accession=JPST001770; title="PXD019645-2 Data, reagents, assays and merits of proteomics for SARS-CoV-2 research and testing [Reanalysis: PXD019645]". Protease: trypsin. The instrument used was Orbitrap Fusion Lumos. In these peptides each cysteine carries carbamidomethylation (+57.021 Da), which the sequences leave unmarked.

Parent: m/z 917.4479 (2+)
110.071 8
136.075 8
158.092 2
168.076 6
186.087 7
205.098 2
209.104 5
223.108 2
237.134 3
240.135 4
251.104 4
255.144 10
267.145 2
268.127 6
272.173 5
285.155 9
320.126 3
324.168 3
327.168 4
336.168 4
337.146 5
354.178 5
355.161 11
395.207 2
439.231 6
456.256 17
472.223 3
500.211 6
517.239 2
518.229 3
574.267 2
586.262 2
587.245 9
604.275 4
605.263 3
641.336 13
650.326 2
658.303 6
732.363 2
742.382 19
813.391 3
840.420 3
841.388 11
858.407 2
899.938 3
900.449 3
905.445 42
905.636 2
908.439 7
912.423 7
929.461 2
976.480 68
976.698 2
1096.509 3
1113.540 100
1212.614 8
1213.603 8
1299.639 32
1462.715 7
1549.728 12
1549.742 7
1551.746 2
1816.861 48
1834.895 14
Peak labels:
272.17,y2 +PR
456.26,y4 +PS
641.34,y6 +GQ
742.38,y7 +T
905.45,y8 +Y
976.48,y9 +A
1113.54,y10 +H
1212.61,y11 +V
1299.64,y12 +S
650.33,y12^2
1462.72,y13 +Y
1549.74,y14 +S
186.09,b2 +QG
285.16,b3 +V
858.41,b8
929.46,b9 +A
255.14,y2-NH3
439.23,y4-NH3
1096.51,y10-NH3
168.08,b2-H2O
267.15,b3-H2O
268.13,b3-NH3
354.18,b4-H2O
355.16,b4-NH3
517.24,b5-H2O
518.23,b5-NH3
604.28,b6-H2O
605.26,b6-NH3
841.39,b8-NH3
912.42,b9-NH3
158.09,a2
908.44,precursor-H2O^2
209.10,int HA
223.11,int SY-CO
237.13,int VH
251.10,int SY
324.17,int SVH
110.07,imm H
136.08,imm Y
Assignment: QGVSYSVHAYTGQPSPR
Probability correct: 0.99
Also possible: nothing close
PTMs: none
Chemical formula: C80H120N24O26
Calculated mass: 1832.8806 Da
Matched intensity: 75%
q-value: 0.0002
Residues the ladder does not order: Q1-G2, G12-Q13, P14-S15, P16-R17